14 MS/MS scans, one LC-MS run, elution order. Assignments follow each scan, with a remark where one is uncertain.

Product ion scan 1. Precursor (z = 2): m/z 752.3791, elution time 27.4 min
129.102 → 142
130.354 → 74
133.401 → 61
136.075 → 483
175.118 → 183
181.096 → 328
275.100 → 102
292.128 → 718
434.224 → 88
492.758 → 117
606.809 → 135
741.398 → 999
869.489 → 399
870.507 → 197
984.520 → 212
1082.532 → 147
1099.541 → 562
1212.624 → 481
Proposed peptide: YQIDDKPNNQIR
Confidence: 99%
Modifications: none
Chemical formula: C64H102N20O22
Bond coverage: 6 of 11
Explained peaks:
741.398: y6+
292.128: b2+
1099.541: y9+
136.075: immonium Y
1212.624: y10+
869.489: y7+
984.520: y8+
175.118: y1+
606.809: y10++
492.758: y8++
275.100: b2-NH3+

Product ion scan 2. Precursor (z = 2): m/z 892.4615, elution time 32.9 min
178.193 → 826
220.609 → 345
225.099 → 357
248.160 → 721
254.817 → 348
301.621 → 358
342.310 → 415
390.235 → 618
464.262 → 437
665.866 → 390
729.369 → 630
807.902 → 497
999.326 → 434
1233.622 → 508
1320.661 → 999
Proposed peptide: AALAHSEEVTASQVAATK
Confidence: 90%
Modifications: none
Chemical formula: C75H126N22O28
Bond coverage: 5 of 17
Explained peaks:
1320.661: y13+
248.160: y2+
729.369: y14++
390.235: y4+
1233.622: y12+
464.262: b5+
225.099: internal HS

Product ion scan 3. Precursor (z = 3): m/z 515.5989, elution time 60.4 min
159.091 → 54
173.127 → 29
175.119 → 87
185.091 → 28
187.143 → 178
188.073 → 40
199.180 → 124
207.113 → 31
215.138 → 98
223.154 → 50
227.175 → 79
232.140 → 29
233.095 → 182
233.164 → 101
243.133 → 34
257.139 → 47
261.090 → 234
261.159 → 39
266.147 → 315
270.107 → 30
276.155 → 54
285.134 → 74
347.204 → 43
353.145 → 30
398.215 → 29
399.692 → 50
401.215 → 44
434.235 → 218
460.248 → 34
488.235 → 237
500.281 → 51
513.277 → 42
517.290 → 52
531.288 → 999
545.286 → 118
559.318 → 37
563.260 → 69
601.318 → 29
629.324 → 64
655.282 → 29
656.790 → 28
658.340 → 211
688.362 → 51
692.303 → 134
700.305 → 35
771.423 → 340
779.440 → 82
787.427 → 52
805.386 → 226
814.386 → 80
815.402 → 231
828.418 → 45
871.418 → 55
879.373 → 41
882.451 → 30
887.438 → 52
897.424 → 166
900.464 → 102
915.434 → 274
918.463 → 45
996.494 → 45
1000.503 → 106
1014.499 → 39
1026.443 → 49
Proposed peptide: FLFHPGDTVPSTAR
Confidence: 99%
Modifications: none
Chemical formula: C71H105N19O20
Bond coverage: 8 of 13
Explained peaks:
531.288: y5+
266.147: y5++
915.434: b8+
434.235: y4+
897.424: b8-H2O+
545.286: b4+
1000.503: y10+
233.164: a2+
175.119: y1+
814.386: b7+
285.134: internal FH
887.438: a8+
517.290: a4+
257.139: y5-H2O++
996.494: b9-H2O+
828.418: y8-H2O+
347.204: y3+
513.277: y5-H2O+
1014.499: b9+
261.159: b2+
270.107: internal PGD
398.215: internal LFH
185.091: internal PS

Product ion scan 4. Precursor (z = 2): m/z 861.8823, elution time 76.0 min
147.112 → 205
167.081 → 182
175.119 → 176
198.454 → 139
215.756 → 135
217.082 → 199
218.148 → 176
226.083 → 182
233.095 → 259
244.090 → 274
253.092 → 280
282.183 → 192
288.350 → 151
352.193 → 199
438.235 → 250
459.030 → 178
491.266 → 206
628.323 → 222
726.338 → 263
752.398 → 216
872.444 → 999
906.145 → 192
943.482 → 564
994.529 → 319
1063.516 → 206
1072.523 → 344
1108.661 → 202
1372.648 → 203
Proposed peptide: EMENFEAPFHC[Carbamidomethyl]LAK
Confidence: 99%
Modifications: carbamidomethylation on C11
Chemical formula: C76H111N19O23S2
Bond coverage: 7 of 13
Explained peaks:
872.444: y7+
943.482: y8+
1072.523: y9+
244.090: internal EN
726.338: internal PFHC[Carbamidomethyl]LA
233.095: a2+
628.323: y5+
491.266: y4+
147.112: y1+
226.083: internal EN-H2O
218.148: y2+

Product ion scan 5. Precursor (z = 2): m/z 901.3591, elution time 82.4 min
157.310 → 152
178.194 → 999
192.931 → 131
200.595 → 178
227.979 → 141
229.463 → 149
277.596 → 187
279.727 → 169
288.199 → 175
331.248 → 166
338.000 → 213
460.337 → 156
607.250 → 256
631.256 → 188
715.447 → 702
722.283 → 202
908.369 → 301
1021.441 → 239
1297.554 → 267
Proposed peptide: GTGC[Carbamidomethyl]EFELWDC[Carbamidomethyl]GGDAK
Confidence: 90%
Modifications: carbamidomethylation on C4 and carbamidomethylation on C11
Chemical formula: C75H108N20O28S2
Bond coverage: 5 of 15
Explained peaks:
908.369: y8+
1297.554: y11+
607.250: y6+
1021.441: y9+
722.283: y7+

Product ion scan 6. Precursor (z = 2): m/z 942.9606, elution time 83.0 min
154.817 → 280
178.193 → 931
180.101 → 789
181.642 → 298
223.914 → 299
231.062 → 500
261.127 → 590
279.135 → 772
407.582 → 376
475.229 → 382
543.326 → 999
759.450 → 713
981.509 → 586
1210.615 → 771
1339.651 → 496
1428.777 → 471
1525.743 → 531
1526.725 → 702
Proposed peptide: LM[Oxidation]VDAEQTYFQPAISR
Confidence: 90%
Modifications: oxidation on M2
Chemical formula: C83H129N21O27S
Bond coverage: 7 of 15
Explained peaks:
543.326: y5+
1210.615: y10+
261.127: b2+
981.509: y8+
1525.743: y13+
1339.651: y11+
475.229: b4+

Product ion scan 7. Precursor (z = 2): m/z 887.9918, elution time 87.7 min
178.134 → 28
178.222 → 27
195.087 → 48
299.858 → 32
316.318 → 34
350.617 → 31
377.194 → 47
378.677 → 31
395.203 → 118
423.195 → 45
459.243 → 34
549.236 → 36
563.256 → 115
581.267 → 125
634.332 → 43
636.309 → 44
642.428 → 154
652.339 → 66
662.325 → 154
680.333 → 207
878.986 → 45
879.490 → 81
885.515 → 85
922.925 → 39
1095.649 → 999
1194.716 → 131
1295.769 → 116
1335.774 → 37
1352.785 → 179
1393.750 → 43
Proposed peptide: LDGHGTVPLGADQILLR
Confidence: 90%
Modifications: none
Chemical formula: C78H131N23O24
Bond coverage: 6 of 16
Explained peaks:
1095.649: y10+
680.333: b7+
1352.785: y13+
662.325: b7-H2O+
642.428: y5+
1194.716: y11+
581.267: b6+
395.203: a4+
1295.769: y12+
563.256: b6-H2O+
885.515: y8+
879.490: precursor-H2O++ 13C
652.339: a7+
195.087: internal GH
878.986: precursor-H2O++
423.195: b4+

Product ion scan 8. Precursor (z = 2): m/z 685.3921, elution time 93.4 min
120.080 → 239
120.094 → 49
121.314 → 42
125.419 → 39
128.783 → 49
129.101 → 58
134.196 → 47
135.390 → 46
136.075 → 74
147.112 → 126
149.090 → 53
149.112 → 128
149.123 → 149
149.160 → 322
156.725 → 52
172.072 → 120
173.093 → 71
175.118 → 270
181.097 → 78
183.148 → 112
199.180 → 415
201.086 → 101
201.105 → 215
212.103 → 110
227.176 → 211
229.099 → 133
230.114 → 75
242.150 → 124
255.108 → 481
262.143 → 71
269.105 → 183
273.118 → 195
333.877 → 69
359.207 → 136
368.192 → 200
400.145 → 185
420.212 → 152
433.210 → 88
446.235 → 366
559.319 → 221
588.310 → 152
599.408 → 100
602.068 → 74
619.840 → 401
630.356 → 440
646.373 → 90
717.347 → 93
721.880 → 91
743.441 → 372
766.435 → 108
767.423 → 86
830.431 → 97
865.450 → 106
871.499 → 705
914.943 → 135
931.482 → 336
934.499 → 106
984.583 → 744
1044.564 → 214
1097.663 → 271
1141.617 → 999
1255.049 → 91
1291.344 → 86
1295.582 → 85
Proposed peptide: NGTILQLAISPSR
Confidence: 99%
Modifications: none
Chemical formula: C59H104N18O19
Bond coverage: 10 of 12
Explained peaks:
984.583: y9+
871.499: y8+
255.108: b3-H2O+
630.356: y6+
743.441: y7+
446.235: y4+
1097.663: y10+
175.118: y1+
559.319: y5+
368.192: b4-H2O+
273.118: b3+
359.207: y3+
172.072: b2+

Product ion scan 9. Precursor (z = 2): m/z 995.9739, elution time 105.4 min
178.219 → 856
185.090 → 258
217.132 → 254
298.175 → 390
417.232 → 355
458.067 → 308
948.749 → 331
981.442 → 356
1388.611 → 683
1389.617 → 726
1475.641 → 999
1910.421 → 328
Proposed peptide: TTITVSPFYGEYDIC[Carbamidomethyl]PK
Confidence: 90%
Modifications: carbamidomethylation on C15
Chemical formula: C91H135N19O29S
Bond coverage: 4 of 16
Explained peaks:
1475.641: y12+
1389.617: y11+ 13C
1388.611: y11+
298.175: b3-H2O+
981.442: y8+
417.232: b4+
185.090: b2-H2O+

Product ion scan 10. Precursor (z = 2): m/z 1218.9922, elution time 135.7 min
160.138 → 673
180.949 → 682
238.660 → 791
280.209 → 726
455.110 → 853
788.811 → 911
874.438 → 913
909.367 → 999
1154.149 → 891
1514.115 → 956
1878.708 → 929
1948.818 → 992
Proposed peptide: YNQMDDLLADFDSPC[Carbamidomethyl]VMDC[Carbamidomethyl]K
Confidence: 60%
Explained peaks:
909.367: y7+

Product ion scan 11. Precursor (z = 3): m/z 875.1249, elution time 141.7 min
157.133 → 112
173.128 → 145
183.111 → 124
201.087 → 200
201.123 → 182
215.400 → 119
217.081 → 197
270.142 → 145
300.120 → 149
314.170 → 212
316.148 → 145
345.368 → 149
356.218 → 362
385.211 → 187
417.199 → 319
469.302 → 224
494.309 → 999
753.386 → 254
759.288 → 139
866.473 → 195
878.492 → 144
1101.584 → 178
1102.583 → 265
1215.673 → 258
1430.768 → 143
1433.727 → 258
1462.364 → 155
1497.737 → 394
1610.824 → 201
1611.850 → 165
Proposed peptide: VTSEVALAEILGADLQM[Oxidation]LSGDPHLK
Confidence: 90%
Modifications: oxidation on M17
Chemical formula: C114H191N29O39S
Bond coverage: 7 of 24
Explained peaks:
494.309: y4+
1497.737: y14+
356.218: internal EIL
417.199: b4+
753.386: y7+
314.170: internal LAE
1610.824: y15+
201.087: internal AE
217.081: internal SE
866.473: y8+
385.211: internal ALAE
201.123: b2+
173.128: a2+
270.142: b3-H2O+
316.148: internal SEV
183.111: b2-H2O+

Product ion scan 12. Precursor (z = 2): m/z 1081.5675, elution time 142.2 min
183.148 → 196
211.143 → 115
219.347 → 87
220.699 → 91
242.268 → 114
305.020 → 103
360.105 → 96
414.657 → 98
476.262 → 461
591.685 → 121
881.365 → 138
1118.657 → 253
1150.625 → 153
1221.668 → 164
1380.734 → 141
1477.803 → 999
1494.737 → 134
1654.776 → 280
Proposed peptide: LAPILC[Carbamidomethyl]DGTATFVDLVPGFR
Confidence: 90%
Modifications: carbamidomethylation on C6
Chemical formula: C99H156N24O28S
Bond coverage: 5 of 19
Explained peaks:
476.262: y4+
1654.776: y15+
1221.668: y11+
1150.625: y10+
1494.737: y14+

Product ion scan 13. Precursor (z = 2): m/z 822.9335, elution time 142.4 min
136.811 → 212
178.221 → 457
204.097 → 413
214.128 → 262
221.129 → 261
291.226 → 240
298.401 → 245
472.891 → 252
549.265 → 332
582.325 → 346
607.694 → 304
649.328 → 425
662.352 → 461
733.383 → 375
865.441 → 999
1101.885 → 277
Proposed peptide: TFFASLLPEGPPAIAN
Confidence: 60%
Explained peaks:
865.441: y9+
649.328: b6-H2O+
204.097: y2+
582.325: y6+
549.265: internal PEGPPA
221.129: a2+

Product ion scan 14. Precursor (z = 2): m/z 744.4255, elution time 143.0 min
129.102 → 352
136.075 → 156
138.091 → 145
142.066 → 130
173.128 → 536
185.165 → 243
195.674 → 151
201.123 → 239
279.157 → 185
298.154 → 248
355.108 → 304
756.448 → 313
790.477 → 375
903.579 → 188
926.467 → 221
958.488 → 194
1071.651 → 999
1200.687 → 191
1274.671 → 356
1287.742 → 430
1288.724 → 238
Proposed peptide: SISEPALLEIFLR
Confidence: 90%
Modifications: none
Chemical formula: C69H114N16O20
Bond coverage: 5 of 12
Explained peaks:
1071.651: y9+
173.128: a2+
1287.742: y11+
790.477: y6+
201.123: b2+
1200.687: y10+
903.579: y7+

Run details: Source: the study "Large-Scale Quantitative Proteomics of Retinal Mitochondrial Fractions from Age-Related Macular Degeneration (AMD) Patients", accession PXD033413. The sample originates from Homo sapiens. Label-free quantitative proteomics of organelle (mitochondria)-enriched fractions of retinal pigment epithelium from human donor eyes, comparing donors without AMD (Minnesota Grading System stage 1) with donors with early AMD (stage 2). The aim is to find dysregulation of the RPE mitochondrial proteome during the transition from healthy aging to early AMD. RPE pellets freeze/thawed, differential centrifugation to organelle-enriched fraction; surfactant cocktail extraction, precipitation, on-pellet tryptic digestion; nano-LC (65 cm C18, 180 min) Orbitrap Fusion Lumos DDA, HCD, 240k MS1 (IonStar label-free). Experimental condition: material: retinal pigment epithelium, organelle-enriched fraction; clinical group: no AMD (Minnesota Grading System stage 1). Proteolytic enzyme: trypsin. Instrument of acquisition: Orbitrap Fusion Lumos.